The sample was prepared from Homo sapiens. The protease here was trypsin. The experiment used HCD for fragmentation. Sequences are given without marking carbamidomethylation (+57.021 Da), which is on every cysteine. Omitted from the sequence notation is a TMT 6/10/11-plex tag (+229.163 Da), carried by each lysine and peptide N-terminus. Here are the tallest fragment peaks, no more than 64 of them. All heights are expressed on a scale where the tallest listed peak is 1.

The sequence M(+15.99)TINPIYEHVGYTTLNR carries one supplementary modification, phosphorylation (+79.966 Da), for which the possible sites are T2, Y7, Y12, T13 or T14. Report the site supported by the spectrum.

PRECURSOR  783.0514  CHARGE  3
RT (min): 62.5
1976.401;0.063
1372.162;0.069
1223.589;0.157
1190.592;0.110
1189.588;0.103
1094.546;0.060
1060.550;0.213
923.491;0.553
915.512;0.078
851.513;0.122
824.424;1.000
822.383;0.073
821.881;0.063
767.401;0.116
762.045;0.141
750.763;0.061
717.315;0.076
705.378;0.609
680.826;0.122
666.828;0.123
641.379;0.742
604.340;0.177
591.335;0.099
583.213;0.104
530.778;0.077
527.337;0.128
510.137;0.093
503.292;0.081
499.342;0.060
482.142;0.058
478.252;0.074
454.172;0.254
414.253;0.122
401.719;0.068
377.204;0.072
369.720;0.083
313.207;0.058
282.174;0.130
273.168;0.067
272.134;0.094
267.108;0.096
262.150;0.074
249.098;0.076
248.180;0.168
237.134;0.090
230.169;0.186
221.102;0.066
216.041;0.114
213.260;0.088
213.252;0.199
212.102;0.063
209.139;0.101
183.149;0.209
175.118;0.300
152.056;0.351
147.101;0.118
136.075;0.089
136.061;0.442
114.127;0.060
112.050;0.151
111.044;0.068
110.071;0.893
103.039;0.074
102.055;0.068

b3+ at 591.335, b4+ at 705.378 and b6+ at 915.512 can be matched with the modification on Y7, but not with it on T2. Fits Y7, not Y12: y6+ at 767.401, y7+ at 824.424 and y8+ at 923.491. Placement on Y7 fits y5+ at 604.340, y7+ at 824.424 and y8+ at 923.491; placement on T13 does not. site: Y7 | peptide: M(+15.99)TINPIY(+79.97)EHVGYTTLNR.

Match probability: 0.99
Annotated peaks: immonium E at 102.055; immonium H at 110.071; immonium Y at 136.075; y1+ at 175.118; int. HV-CO at 209.139; int. NP at 212.102; immonium Y(ph) at 216.041; whole tag at 230.169; int. HV at 237.134; int. EH-H2O at 249.098; int. EH at 267.108; y2-NH3+ at 272.134; b1+ at 377.204; b2-CH4SO+ at 414.253; int. PIY(+79.97) at 454.172; b2+ at 478.252; y4+ at 503.292; int. Y(+79.97)EH at 510.137; b3-CH4SO+ at 527.337; y9++ at 530.778; int. PIY(+79.97)E at 583.213; b3+ at 591.335; y5+ at 604.340; b4-CH4SO+ at 641.379; b4+ at 705.378; y6+ at 767.401; y13++ at 821.881; y13++ isotope at 822.383; y7+ at 824.424; b6-CH4SO+ at 851.513; b6+ at 915.512; y8+ at 923.491; y9+ at 1060.550; b7-CH4SO+ at 1094.546; y10+ at 1189.588; y10+ isotope at 1190.592; b8-CH4SO+ at 1223.589